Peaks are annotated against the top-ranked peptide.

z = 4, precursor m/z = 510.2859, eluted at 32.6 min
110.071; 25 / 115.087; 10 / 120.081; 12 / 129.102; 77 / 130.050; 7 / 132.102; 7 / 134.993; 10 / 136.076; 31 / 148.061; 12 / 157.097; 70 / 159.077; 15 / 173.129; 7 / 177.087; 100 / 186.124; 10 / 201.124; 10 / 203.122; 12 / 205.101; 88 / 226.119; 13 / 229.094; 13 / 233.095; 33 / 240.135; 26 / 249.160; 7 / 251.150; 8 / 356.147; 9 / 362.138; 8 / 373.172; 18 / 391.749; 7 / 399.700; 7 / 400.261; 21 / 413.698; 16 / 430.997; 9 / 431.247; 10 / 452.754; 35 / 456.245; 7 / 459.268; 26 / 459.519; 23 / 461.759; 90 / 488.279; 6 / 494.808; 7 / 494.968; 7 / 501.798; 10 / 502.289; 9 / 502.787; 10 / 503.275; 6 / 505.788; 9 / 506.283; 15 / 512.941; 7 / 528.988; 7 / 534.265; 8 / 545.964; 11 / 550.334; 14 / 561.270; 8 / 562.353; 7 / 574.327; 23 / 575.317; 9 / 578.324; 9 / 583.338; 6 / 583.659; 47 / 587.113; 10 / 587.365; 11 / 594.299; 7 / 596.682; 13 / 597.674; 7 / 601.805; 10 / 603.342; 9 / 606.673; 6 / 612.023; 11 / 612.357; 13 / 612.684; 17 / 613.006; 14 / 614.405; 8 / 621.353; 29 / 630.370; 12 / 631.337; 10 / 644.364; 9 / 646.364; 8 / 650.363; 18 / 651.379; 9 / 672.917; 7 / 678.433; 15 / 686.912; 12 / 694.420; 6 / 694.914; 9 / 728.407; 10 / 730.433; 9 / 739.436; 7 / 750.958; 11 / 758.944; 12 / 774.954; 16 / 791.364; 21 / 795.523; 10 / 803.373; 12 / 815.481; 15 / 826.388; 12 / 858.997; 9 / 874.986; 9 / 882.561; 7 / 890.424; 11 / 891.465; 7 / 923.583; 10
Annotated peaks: 177.087: y2, 550.334: y11²⁺, 739.436: y15²⁺, 774.954: y16²⁺, 646.364: y19³⁺, 233.095: b2, 362.138: b3, 561.270: b5, 826.388: b8, 413.698: b8²⁺, 534.265: b10²⁺, 512.941: b15³⁺, 545.964: b16³⁺, 874.986: b17²⁺, 583.659: b17³⁺, 621.353: b18³⁺, 650.363: b19³⁺, 159.077: y2-H2O, 730.433: y15-H2O²⁺, 205.101: a2, 505.788: p-H2O⁴⁺, 110.071: imm(H)
Candidates, best first: {"TMEKAGAHLQGGAKRVIISA": 0.99}
Chemical formula: C87H152N28O26S | Precursor mass error: -0.4 ppm | Matched intensity: 31% | Backbone bonds with an ion: 13 of 19 | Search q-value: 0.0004 | Protein: Glyceraldehyde-3-phosphate dehydrogenase (GAPDH, P04406) | Protein's organism: Homo sapiens

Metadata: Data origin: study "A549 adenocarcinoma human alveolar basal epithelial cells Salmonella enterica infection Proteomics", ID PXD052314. Species in the dataset: Escherichia coli and Homo sapiens. Recorded for this sample: strain: A549; material: cells. A protease was not used on the sample before the peptides were measured. Peptides were fragmented with HCD and the spectra were recorded on Orbitrap Exploris 480.